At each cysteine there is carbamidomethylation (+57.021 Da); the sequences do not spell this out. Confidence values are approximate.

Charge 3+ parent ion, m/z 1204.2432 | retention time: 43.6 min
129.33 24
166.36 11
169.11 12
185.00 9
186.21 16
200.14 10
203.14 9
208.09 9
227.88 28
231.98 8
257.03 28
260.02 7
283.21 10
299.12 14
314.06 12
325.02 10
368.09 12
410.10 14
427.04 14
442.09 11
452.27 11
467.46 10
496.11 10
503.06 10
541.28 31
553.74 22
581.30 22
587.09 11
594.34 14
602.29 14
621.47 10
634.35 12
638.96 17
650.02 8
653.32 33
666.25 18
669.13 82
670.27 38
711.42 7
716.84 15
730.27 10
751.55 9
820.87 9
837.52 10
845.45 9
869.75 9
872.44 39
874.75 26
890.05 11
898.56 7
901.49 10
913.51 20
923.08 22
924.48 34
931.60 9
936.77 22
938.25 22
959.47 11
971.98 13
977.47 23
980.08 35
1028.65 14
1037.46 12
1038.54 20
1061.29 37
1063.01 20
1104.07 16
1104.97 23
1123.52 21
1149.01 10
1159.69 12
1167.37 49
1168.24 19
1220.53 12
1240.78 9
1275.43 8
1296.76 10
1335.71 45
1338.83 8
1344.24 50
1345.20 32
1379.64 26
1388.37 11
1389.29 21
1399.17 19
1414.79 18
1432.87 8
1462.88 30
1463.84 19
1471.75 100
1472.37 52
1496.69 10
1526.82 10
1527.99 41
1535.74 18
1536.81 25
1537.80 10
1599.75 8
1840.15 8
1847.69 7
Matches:
#1 NLAGGQQPASPGTVGAMN[+0.9840]NVGAGQGVGNKPGSDQTSSAK - 0.45
#2 NLAGGQQPASPGTVGAMNN[+0.9840]VGAGQGVGNKPGSDQTSSAK - 0.25
#3 NLAGGQQPASPGTVGAMNNVGAGQ[+0.9840]GVGNKPGSDQTSSAK - 0.10
#4 anything else - 0.20
Positional isomers that this scan does not fully resolve.
Protein: Exopolysaccharide production protein YjbE (BK022_15175, A0A1S1P7Y3)
Taxon: Methylorubrum extorquens
Precursor neutral mass: 3609.708 Da
Ion assignments, taking the likeliest candidate:
200.14	a2 or y2-H2O
299.12	b3
541.28	b6
621.47	y6
638.96	y13^2+
716.84	y15^2+
837.52	b9
923.08	y20^2+
924.48	b10
959.47	y10-H2O
977.47	y10
980.08	y21^2+
1028.65	y22-H2O^2+
1037.46	y22^2+
1104.97	y36^3+
1167.37	y25^2+
1335.71	b15
1344.24	y29^2+
1462.88	y32-H2O^2+
1471.75	y32^2+
1535.74	y33^2+

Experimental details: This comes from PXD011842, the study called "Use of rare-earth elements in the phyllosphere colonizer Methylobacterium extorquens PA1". This one is from Methylorubrum extorquens PA1. Proteins were digested with trypsin. The fragmentation method was HCD, and the measurements were made on Orbitrap Fusion. Fragment masses are of low resolution, good to about 0.5 m/z.